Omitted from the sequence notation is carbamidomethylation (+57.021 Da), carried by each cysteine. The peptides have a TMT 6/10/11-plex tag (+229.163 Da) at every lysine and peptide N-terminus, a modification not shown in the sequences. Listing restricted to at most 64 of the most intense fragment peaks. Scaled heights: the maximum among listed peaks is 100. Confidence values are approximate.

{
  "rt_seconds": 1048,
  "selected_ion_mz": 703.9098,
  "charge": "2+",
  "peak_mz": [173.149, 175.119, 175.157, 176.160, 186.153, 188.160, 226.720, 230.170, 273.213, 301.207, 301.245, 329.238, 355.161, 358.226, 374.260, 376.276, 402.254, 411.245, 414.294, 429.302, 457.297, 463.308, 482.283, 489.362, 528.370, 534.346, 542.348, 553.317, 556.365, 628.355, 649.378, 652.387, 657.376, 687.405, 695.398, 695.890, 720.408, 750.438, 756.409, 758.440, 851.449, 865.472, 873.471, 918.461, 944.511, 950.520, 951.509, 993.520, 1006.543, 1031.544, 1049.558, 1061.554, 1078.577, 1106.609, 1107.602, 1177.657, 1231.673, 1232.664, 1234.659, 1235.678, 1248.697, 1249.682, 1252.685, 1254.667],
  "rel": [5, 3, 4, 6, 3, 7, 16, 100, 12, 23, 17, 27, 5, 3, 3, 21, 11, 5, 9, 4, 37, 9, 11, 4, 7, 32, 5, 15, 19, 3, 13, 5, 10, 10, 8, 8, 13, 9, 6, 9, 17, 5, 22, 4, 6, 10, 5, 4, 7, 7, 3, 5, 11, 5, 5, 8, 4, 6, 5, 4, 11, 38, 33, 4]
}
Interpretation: VQVMADASK (90%)
Modifications: only the fixed ones
Formula: C55[13C]8H109N13[15N]2O18S
Calculated monoisotopic mass: 1405.8005 Da
Error: +3.2 ppm
Bond coverage: 8 of 8
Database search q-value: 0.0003
Observed mass: 1405.805 Da
Annotated peaks: {"230.170": "intact tag", "457.297": "b2", "534.346": "y3", "329.238": "b1", "873.471": "b6", "376.276": "y1", "556.365": "b3", "301.245": "a1", "851.449": "y6", "649.378": "y4", "720.408": "y5", "1078.577": "y8", "687.405": "b4", "950.520": "y7", "463.308": "y2", "758.440": "b5", "695.890": "p-NH3++ 13C", "695.398": "p-NH3++", "528.370": "a3", "1031.544": "b8", "944.511": "b7", "1061.554": "y8-NH3", "951.509": "y7 13C", "429.302": "a2"}

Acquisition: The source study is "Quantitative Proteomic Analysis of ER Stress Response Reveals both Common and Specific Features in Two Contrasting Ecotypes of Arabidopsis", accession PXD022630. Biological source: Arabidopsis thaliana. The sample: material: whole seedlings. Protein cleavage by trypsin. The spectra come from Q Exactive, and fragmentation was by HCD.